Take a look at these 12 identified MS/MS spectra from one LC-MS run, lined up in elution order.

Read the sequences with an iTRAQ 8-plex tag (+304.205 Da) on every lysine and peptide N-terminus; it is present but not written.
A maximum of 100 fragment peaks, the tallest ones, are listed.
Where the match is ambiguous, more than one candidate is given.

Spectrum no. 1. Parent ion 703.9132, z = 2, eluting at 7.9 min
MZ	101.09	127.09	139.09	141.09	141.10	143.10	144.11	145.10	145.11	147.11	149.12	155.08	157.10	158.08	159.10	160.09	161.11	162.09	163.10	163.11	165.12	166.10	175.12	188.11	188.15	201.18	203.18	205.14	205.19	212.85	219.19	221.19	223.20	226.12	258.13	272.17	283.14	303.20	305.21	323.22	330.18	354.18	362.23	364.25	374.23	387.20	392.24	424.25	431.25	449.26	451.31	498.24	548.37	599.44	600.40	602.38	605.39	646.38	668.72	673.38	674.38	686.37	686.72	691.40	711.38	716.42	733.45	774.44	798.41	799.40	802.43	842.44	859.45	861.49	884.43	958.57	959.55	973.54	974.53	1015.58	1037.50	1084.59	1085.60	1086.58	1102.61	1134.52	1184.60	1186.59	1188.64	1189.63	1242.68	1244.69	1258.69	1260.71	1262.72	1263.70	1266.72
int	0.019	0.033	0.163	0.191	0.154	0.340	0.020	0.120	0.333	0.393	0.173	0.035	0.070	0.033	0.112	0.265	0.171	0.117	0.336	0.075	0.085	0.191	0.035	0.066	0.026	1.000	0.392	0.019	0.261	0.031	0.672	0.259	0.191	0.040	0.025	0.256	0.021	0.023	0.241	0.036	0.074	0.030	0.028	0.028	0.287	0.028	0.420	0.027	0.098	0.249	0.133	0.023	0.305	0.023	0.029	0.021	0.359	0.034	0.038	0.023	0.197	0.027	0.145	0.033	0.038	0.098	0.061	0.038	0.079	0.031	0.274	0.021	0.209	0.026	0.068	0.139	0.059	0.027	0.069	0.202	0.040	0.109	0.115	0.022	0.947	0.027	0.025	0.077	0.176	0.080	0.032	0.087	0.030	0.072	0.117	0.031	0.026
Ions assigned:
y(1)+: 451.31
y(2)+: 548.37
y(3)+: 605.39
y(4)+: 733.45
y(5)++: 431.25
y(6)+: 958.57
y(7)+: 1015.58
b(1)+: 392.24
b(2)+: 449.26
b(4)+: 674.38
b(5)+: 802.43
b(6)+: 859.45
y(4)-NH3+: 716.42
b(6)-NH3+: 842.44
a(1)+: 364.25
a(4)+: 646.38
GPQ internal: 283.14
whole tag: 305.21
Putative peptide: SGPQQGPK (99%)
Monoisotopic mass: 1405.8139 Da; Explained intensity: 24%; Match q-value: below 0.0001; From protein: Splicing factor proline/glutamine-rich (A0A3Q1FTV8); Location: 185-192; Precursor neutral mass: 1405.812 Da; Residues whose order the peaks leave open: none

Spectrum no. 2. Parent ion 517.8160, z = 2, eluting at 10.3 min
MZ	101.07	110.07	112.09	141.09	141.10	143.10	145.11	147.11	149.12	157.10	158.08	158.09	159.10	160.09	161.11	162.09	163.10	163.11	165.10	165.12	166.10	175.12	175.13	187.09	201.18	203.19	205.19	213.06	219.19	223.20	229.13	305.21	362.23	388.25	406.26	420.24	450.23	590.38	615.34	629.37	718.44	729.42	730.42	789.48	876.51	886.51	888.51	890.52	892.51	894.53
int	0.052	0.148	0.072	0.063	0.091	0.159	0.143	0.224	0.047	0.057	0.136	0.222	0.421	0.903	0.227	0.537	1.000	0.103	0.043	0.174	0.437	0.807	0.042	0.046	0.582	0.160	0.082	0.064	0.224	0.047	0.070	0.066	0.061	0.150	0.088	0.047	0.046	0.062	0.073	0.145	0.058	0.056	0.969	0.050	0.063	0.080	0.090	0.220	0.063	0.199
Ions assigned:
y(1)+: 175.12
y(6)+: 629.37
b(1)+: 406.26
b(3)+: 590.38
b(4)+: 718.44
b(5)+: 789.48
y(1)-NH3+: 158.09
y(2)-NH3+: 229.13
Imm-Q: 101.07
Imm-R-NH3: 112.09
whole tag: 305.21
Putative peptide: TLAQAAR (95%)
Monoisotopic mass: 1033.6187 Da; Explained intensity: 17%; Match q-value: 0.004; Precursor neutral mass: 1033.617 Da; Residues whose order the peaks leave open: L2-A3

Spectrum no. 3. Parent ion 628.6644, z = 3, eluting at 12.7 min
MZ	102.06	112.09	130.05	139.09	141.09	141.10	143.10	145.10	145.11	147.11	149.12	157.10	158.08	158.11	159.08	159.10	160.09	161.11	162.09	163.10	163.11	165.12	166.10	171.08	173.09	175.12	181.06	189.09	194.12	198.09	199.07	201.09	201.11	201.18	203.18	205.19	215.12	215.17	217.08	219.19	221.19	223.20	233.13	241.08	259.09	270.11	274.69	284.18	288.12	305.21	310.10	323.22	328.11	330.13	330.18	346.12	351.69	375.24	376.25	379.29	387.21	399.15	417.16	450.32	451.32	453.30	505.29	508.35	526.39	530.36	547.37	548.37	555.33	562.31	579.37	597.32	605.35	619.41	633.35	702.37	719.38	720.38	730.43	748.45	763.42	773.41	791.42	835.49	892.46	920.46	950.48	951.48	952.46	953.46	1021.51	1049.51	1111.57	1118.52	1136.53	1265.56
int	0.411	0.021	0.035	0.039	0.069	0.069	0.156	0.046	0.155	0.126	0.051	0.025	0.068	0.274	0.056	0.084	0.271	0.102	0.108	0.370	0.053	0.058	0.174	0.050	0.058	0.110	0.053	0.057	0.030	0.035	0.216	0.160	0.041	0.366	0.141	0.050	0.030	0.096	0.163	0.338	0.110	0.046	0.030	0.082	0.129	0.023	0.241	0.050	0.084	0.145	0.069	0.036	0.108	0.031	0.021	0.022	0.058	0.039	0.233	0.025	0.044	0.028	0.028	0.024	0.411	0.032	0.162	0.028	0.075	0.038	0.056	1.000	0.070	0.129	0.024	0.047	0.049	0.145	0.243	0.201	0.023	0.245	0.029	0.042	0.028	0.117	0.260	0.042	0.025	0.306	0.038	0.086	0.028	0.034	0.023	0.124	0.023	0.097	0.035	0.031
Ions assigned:
y(1)+: 451.32
y(2)+: 548.37
y(2)++: 274.69
y(3)+: 619.41
y(4)+: 748.45
b(1)+: 376.25
b(2)+: 505.29
b(3)+: 562.31
b(4)+: 633.35
b(5)+: 720.38
b(6)+: 791.42
b(7)+: 920.46
b(8)+: 1049.51
b(9)+: 1136.53
b(10)+: 1265.56
y(2)-H2O+: 530.36
y(4)-H2O+: 730.43
b(5)-H2O+: 702.37
b(6)-H2O+: 773.41
b(9)-H2O+: 1118.52
a(4)+: 605.35
a(6)+: 763.42
a(7)+: 892.46
SAE-H2O internal: 270.11
SAE internal: 288.12
EES-H2O internal: 328.11
AEE internal: 330.13
EES internal: 346.12
SAEE internal: 417.16
Imm-E: 102.06
whole tag: 305.21
Putative peptide: AEGASAEESEAPK (99%)
Monoisotopic mass: 1882.9734 Da; Explained intensity: 46%; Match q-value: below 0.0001; From protein: Brain abundant membrane attached signal protein 1 (A0A3Q1H150); Location: 26-38; Precursor neutral mass: 1882.971 Da; Residues whose order the peaks leave open: none

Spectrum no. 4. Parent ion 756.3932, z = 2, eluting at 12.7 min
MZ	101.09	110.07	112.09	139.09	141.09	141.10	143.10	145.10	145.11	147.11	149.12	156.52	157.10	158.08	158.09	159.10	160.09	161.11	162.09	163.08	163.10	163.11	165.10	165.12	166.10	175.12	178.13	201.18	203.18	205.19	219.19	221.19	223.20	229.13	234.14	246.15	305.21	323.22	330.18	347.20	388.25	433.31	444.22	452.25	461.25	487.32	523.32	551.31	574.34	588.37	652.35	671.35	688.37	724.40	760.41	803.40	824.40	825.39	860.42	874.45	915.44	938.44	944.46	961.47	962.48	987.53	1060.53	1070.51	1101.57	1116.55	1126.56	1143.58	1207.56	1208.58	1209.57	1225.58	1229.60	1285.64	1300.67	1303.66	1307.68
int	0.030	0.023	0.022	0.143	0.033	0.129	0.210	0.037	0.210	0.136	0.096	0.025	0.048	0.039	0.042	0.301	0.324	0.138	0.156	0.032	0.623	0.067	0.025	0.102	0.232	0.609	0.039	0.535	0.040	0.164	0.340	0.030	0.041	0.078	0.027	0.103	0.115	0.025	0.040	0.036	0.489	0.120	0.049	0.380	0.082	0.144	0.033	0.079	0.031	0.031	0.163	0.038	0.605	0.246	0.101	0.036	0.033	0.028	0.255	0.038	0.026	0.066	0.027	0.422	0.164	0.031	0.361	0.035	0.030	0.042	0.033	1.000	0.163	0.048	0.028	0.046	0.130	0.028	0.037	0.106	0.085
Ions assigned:
y(1)+: 175.12
y(2)+: 246.15
y(3)+: 347.20
y(4)+: 461.25
y(5)+: 574.34
y(6)+: 688.37
y(7)+: 803.40
y(8)+: 860.42
y(9)+: 961.47
y(10)+: 1060.53
b(1)+: 452.25
b(2)+: 551.31
b(3)+: 652.35
b(5)+: 824.40
b(6)+: 938.44
y(1)-NH3+: 158.09
y(2)-NH3+: 229.13
y(3)-NH3+: 330.18
y(4)-NH3+: 444.22
y(6)-NH3+: 671.35
y(9)-NH3+: 944.46
b(2)-CH4SO+: 487.32
b(3)-CH4SO+: 588.37
b(5)-CH4SO+: 760.41
b(6)-CH4SO+: 874.45
b(7)-CH4SO+: 987.53
a(2)+: 523.32
precursor-CH4SO++: 724.40
Imm-R-NH3: 112.09
whole tag: 305.21
Putative peptide: M[+15.9949]VTGDNINTAR (99%)
Monoisotopic mass: 1510.7716 Da; Explained intensity: 38%; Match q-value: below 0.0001; Precursor neutral mass: 1510.772 Da; Residues whose order the peaks leave open: none

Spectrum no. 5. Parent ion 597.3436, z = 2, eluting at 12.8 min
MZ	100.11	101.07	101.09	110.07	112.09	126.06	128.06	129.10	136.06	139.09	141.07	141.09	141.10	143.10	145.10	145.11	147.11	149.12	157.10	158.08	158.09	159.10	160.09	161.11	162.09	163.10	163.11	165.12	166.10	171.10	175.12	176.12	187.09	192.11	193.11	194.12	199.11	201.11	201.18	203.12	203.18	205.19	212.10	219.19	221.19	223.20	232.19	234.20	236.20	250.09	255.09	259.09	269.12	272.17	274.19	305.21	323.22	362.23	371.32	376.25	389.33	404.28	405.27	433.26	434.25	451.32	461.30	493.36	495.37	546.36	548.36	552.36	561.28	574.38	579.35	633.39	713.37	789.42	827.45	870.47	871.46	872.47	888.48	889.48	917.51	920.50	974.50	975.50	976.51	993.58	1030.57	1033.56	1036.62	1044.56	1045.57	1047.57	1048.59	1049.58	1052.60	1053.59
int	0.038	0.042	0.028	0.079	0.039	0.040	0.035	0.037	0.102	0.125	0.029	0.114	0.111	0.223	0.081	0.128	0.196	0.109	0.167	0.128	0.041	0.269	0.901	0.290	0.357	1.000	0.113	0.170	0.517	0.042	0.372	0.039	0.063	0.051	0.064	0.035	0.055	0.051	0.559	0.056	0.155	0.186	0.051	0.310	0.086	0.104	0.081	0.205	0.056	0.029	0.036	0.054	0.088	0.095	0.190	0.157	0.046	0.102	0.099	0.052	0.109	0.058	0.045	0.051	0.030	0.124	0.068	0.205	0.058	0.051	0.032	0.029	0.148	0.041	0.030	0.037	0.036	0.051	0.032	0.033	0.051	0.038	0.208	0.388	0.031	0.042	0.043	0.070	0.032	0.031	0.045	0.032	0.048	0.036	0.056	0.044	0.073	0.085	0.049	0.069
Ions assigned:
y(1)+: 175.12
y(2)+: 274.19
b(1)+: 362.23
b(3)+: 546.36
b(4)+: 633.39
b(7)+: 920.50
y(1)-NH3+: 158.09
a(2)+: 405.27
Imm-R-NH3: 112.09
Putative peptide: GALSTGEVR (90%)
Monoisotopic mass: 1192.6719 Da; Explained intensity: 8%; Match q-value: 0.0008; From protein: Alanine--tRNA ligase (AARS, A0A3Q1FTP4); Location: 642-650; Precursor neutral mass: 1192.673 Da; Residues whose order the peaks leave open: A2-L3, T5-E7

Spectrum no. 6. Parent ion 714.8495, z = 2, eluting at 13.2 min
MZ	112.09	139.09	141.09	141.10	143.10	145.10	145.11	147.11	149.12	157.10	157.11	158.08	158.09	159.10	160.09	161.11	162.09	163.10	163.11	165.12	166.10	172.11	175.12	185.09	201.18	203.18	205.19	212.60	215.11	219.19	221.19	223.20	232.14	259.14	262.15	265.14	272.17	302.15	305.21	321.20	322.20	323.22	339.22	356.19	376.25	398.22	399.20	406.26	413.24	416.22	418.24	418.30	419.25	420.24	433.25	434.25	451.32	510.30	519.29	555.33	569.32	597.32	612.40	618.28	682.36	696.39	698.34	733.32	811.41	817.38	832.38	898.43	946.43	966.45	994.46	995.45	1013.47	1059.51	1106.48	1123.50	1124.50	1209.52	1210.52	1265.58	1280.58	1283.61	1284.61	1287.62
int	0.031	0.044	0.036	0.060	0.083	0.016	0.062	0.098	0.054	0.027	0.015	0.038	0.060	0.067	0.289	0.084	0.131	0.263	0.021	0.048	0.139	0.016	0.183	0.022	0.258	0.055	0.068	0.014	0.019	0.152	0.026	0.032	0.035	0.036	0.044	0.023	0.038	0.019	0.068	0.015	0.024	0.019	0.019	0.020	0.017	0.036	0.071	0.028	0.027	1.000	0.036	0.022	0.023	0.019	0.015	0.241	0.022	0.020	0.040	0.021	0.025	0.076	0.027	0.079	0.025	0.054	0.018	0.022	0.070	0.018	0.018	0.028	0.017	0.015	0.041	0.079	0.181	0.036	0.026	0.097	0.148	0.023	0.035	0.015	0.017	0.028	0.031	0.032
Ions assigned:
y(1)+: 175.12
y(2)+: 232.14
y(4)+: 416.22
y(6)+: 618.28
y(7)+: 733.32
y(8)+: 832.38
y(9)+: 995.45
b(1)+: 434.25
b(2)+: 597.32
b(3)+: 696.39
b(4)+: 811.41
b(5)+: 898.43
b(6)+: 1013.47
y(1)-H2O+: 157.11
y(1)-NH3+: 158.09
y(2)-NH3+: 215.11
y(3)-NH3+: 302.15
y(4)-H2O+: 398.22
y(4)-NH3+: 399.20
a(1)+: 406.26
a(2)+: 569.32
PS-CO internal: 157.10
PS internal: 185.09
Imm-R-NH3: 112.09
Putative peptide: EYVDSDPSGR (99%)
Monoisotopic mass: 1427.6835 Da; Explained intensity: 42%; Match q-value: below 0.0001; From protein: Scinderin like b (A0A3Q1HLV0); Location: 671-680; Precursor neutral mass: 1427.684 Da; Residues whose order the peaks leave open: P7-S8

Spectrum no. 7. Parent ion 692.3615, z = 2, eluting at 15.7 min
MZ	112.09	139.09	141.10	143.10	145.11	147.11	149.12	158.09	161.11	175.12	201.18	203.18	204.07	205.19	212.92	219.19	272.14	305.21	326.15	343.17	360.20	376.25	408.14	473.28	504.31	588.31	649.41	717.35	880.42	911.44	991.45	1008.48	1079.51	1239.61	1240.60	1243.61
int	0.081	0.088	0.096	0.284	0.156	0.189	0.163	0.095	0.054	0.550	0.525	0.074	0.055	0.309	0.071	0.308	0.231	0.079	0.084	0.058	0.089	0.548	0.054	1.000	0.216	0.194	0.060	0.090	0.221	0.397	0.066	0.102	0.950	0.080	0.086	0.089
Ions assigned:
y(1)+: 175.12
y(3)+: 360.20
y(4)+: 473.28
y(5)+: 588.31
y(6)+: 717.35
y(7)+: 880.42
y(8)+: 1008.48
b(1)+: 376.25
b(2)+: 504.31
b(5)+: 911.44
y(1)-NH3+: 158.09
y(2)-NH3+: 272.14
y(3)-NH3+: 343.17
y(8)-NH3+: 991.45
YED internal: 408.14
Imm-R-NH3: 112.09
whole tag: 305.21
Putative peptide: AQYEDIANR (99%)
Monoisotopic mass: 1382.7097 Da; Explained intensity: 52%; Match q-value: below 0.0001; Precursor neutral mass: 1382.708 Da; Residues whose order the peaks leave open: A7-N8

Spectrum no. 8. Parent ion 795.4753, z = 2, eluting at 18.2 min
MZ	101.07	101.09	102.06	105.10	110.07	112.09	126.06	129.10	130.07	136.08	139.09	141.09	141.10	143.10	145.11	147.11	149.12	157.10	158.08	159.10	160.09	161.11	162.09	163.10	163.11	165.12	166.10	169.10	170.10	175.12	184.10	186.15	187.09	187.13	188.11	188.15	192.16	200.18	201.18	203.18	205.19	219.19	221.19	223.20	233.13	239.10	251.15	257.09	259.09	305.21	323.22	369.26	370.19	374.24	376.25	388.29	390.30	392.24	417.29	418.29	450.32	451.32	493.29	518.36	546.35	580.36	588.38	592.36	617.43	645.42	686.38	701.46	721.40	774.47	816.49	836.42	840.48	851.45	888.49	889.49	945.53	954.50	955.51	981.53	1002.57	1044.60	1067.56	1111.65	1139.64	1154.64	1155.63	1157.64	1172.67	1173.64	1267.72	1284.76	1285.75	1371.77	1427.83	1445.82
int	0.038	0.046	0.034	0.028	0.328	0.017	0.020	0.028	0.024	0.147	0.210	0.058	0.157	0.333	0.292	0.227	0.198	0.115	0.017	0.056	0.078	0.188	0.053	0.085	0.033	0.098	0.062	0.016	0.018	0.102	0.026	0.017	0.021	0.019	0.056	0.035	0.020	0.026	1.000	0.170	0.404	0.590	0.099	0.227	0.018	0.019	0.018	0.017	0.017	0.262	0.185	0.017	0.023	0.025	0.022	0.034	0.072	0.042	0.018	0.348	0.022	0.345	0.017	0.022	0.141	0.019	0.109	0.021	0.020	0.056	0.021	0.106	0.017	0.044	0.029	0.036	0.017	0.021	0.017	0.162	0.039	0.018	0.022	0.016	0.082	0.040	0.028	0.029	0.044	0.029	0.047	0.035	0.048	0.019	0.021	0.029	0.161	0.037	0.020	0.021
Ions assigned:
y(1)+: 451.32
y(2)+: 588.38
y(3)+: 701.46
y(4)+: 816.49
y(5)+: 945.53
y(6)+: 1044.60
y(7)+: 1172.67
b(1)+: 418.29
b(2)+: 546.35
b(3)+: 645.42
b(4)+: 774.47
b(5)+: 889.49
b(6)+: 1002.57
b(7)+: 1139.64
y(7)-H2O+: 1154.64
y(7)-NH3+: 1155.63
a(1)+: 390.30
a(2)+: 518.36
a(3)+: 617.43
Imm-Q: 101.07
Imm-E: 102.06
Imm-H: 110.07
whole tag: 305.21
Putative peptide: IQVEDLHK (99%)
Monoisotopic mass: 1588.9398 Da; Explained intensity: 27%; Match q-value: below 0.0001; Precursor neutral mass: 1588.936 Da; Residues whose order the peaks leave open: none

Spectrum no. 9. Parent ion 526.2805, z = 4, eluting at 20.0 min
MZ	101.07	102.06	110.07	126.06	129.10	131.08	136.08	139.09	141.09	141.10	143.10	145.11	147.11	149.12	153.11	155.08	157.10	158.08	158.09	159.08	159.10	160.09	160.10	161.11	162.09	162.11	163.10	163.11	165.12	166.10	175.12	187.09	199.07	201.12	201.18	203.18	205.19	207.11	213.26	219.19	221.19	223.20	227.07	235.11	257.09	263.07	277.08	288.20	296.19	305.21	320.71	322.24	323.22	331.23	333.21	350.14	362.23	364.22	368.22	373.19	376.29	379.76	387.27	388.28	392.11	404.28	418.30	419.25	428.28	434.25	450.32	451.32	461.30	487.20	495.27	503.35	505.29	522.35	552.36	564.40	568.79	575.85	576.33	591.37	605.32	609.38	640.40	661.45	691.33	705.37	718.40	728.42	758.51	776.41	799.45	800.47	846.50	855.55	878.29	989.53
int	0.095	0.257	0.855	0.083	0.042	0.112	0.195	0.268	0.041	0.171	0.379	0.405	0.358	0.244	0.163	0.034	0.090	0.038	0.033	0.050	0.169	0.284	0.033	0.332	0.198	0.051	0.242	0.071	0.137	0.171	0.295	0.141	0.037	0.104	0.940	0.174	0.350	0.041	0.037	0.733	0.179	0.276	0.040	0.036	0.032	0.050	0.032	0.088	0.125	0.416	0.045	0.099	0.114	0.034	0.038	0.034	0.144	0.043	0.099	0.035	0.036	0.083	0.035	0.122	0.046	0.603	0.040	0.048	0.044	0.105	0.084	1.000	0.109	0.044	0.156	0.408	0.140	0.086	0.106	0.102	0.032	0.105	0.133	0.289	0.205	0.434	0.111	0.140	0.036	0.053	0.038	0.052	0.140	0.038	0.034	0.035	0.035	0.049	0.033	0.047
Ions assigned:
y(1)+: 451.32
y(2)+: 552.36
y(3)+: 609.38
y(5)++: 419.25
b(1)+: 404.28
b(2)+: 503.35
b(3)+: 640.40
b(3)++: 320.71
b(4)++: 364.22
b(6)+: 989.53
b(6)++: 495.27
y(3)-H2O+: 591.37
y(3)-H2O++: 296.19
a(1)+: 376.29
SFD internal: 350.14
DM[+15.9949]E internal: 392.11
Imm-E: 102.06
Imm-H: 110.07
whole tag: 305.21
Putative peptide: VVHSFDM[+15.9949]EDIGTK (99%)
Monoisotopic mass: 2101.0975 Da; Explained intensity: 32%; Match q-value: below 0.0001; From protein: CDGSH iron-sulfur domain-containing protein 2 (A0A3Q1EQZ1); Location: 97-109; Precursor neutral mass: 2101.093 Da; Residues whose order the peaks leave open: F5-D6, M7-E8, D9-I10
Looks chimeric with: GQDIKVPPPLK/4 at m/z 526.84, with y(2)+ 564.40, b(3)+ 605.32, y(3)+ 661.45, b(4)+ 718.40, y(4)+ 758.51

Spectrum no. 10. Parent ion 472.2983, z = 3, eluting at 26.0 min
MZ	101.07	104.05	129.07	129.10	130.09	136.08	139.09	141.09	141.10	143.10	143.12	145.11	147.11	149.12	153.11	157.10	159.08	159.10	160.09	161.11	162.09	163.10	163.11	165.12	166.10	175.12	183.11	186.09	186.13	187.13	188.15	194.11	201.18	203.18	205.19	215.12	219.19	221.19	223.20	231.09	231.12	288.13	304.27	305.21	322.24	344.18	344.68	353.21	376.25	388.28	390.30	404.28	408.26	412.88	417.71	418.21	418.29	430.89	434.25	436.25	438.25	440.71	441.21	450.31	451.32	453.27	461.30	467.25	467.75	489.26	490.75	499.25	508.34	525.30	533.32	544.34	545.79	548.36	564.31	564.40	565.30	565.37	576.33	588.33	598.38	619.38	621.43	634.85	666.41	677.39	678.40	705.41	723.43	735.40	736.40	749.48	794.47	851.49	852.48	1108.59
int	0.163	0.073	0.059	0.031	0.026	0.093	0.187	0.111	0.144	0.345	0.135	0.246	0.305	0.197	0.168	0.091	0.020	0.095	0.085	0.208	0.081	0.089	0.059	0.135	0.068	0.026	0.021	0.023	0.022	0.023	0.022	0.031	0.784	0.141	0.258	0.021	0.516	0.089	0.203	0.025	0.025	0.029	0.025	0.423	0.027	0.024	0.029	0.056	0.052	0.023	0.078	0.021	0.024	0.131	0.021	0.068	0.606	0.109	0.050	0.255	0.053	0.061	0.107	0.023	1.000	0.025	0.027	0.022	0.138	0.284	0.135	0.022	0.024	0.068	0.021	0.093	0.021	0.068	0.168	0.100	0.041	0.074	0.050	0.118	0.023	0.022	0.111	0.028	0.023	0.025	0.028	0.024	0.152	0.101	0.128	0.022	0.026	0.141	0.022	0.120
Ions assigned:
y(1)+: 451.32
y(2)+: 564.40
y(3)+: 621.43
y(5)+: 749.48
b(1)+: 418.29
b(2)+: 565.37
b(3)+: 666.41
b(4)+: 723.43
b(5)+: 794.47
b(6)+: 851.49
a(1)+: 390.30
whole tag: 305.21
Putative peptide: IFTGAGLK (99%)
Monoisotopic mass: 1413.8805 Da; Explained intensity: 25%; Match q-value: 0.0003; Precursor neutral mass: 1413.873 Da; Residues whose order the peaks leave open: none

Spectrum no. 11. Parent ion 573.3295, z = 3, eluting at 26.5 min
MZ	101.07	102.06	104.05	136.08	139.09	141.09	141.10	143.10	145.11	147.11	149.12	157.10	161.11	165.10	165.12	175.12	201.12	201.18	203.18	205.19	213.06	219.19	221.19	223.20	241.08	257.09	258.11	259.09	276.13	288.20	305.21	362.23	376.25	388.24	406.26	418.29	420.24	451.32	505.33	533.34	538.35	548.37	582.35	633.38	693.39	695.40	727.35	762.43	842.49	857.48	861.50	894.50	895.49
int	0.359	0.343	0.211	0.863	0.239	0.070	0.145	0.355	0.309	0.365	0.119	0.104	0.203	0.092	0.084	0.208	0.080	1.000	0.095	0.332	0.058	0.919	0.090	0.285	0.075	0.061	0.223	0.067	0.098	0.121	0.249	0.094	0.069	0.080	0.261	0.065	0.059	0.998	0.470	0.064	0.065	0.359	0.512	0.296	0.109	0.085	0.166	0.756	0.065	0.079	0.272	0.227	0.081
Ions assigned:
y(1)+: 451.32
y(2)+: 582.35
y(4)+: 857.48
b(1)+: 406.26
b(2)+: 505.33
b(3)+: 633.38
b(4)+: 762.43
b(5)+: 861.50
y(3)-NH3+: 693.39
Imm-Q: 101.07
Imm-E: 102.06
Imm-M: 104.05
whole tag: 305.21
Putative peptide: TVQEVFQMK (99%)
Monoisotopic mass: 1716.9694 Da; Explained intensity: 38%; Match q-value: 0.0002; From protein: glutathione transferase (A0A3Q1ECN0); Location: 211-219; Precursor neutral mass: 1716.967 Da; Residues whose order the peaks leave open: F6-Q7

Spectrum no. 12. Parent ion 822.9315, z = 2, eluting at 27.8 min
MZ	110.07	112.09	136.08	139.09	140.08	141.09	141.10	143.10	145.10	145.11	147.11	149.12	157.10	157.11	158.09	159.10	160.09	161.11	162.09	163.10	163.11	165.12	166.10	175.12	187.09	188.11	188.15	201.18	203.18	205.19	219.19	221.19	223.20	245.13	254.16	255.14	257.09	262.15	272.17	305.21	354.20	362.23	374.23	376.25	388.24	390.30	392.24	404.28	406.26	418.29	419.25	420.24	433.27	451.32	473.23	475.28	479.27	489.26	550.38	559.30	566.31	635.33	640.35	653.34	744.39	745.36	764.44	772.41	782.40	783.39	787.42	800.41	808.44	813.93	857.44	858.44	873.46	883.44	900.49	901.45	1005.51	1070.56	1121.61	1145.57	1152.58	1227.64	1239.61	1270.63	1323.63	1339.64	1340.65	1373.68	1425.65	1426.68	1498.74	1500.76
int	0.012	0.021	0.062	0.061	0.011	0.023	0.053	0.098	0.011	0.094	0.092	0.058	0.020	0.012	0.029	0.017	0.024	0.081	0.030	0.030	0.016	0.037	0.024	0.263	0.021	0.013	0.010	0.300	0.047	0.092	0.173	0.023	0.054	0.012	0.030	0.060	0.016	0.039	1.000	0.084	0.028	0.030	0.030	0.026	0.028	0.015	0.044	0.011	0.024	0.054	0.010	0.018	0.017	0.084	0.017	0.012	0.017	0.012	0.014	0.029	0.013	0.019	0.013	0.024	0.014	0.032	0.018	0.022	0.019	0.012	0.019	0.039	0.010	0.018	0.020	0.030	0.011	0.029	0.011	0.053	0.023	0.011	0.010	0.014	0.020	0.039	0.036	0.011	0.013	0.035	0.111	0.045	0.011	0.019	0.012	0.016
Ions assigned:
y(1)+: 175.12
y(2)+: 272.17
y(6)+: 744.39
b(1)+: 392.24
b(2)+: 479.27
b(3)+: 566.31
b(4)+: 653.34
b(5)+: 800.41
b(6)+: 901.45
b(8)+: 1145.57
b(10)+: 1373.68
y(1)-H2O+: 157.11
y(1)-NH3+: 158.09
y(2)-H2O+: 254.16
y(2)-NH3+: 255.14
b(4)-H2O+: 635.33
b(5)-H2O+: 782.40
b(6)-H2O+: 883.44
a(5)+: 772.41
a(6)+: 873.46
precursor-H2O++: 813.93
Imm-R-NH3: 112.09
whole tag: 305.21
Putative peptide: SSSSFTPFIDPR (99%)
Monoisotopic mass: 1643.8462 Da; Explained intensity: 41%; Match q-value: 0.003; Precursor neutral mass: 1643.848 Da; Residues whose order the peaks leave open: P7-F8, I9-D10

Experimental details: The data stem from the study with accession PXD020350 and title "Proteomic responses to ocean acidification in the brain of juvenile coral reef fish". The origin of the sample is Acanthochromis polyacanthus. Sample details: material: whole brain; time: juvenile, 5 weeks old; extract: protein, tryptic peptides, SCX fractionated; mixed channels: control and elevated CO2 (short-term, long-term, inter-generational) for sensitive and tolerant parental phenotypes. The peptides result from digestion with trypsin. MS used: Q Exactive HF.